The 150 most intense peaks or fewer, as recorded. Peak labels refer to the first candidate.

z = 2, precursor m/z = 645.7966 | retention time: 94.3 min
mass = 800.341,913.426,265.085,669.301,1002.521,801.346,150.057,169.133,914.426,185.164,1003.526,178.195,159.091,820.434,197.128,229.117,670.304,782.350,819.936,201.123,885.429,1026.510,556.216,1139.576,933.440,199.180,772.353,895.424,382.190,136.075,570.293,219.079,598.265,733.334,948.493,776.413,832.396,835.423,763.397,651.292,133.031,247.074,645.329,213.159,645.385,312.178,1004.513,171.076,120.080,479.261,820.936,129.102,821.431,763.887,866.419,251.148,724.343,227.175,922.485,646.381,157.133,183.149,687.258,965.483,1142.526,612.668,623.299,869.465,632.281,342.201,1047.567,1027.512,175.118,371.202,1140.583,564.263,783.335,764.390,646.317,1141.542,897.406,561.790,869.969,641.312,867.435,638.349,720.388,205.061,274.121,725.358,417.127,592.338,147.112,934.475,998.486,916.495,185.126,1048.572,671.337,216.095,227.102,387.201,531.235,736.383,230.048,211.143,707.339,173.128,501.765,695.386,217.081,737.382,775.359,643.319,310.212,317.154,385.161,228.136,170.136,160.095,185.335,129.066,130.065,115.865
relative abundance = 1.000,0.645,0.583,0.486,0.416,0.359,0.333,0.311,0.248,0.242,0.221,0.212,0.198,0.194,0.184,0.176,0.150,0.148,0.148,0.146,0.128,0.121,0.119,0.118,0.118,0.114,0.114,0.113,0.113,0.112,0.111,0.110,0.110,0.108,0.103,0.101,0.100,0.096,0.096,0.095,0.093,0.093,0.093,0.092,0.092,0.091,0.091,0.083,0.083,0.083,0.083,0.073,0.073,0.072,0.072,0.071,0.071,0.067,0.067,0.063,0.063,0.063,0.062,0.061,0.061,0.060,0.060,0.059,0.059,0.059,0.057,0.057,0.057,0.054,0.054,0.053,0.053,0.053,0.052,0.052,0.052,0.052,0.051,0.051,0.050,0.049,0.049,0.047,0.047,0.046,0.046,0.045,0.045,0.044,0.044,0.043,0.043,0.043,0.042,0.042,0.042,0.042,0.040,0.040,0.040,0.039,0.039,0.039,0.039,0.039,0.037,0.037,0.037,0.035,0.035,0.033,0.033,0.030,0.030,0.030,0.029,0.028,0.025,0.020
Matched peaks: 150.057 y1+ | 265.085 y2+ | 382.190 b3+ | 598.265 b5+ | 669.301 b6+ | 800.341 b7+ | 913.426 b8+ | 1026.510 b9+ | 1141.542 b10+ | 247.074 y2-H2O+ | 651.292 b6-H2O+ | 895.424 b8-H2O+ | 772.353 a7+ | 885.429 a8+ | 342.201 internal IID | 670.304 b6+ isotope | 801.346 b7+ isotope | 914.426 b8+ isotope | 1027.512 b9+ isotope
ID: IMHTDAMIIDM
Assignment confidence: 0.99
Mods: none
Elemental formula: C54H91N13O17S3
Calculated monoisotopic mass: 1289.5818 Da
Mass error: -2.4 ppm
Matched intensity: 37%
Bond coverage: 7 of 10
Species: Homo sapiens
Observed mass: 1289.579 Da
Cleavage: one end was not made by the enzyme

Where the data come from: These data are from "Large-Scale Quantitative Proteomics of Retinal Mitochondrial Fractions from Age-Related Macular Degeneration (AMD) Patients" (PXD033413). The sample was taken from Homo sapiens. The sample was digested using trypsin. The mass spectrometer used for acquisition was Orbitrap Fusion Lumos.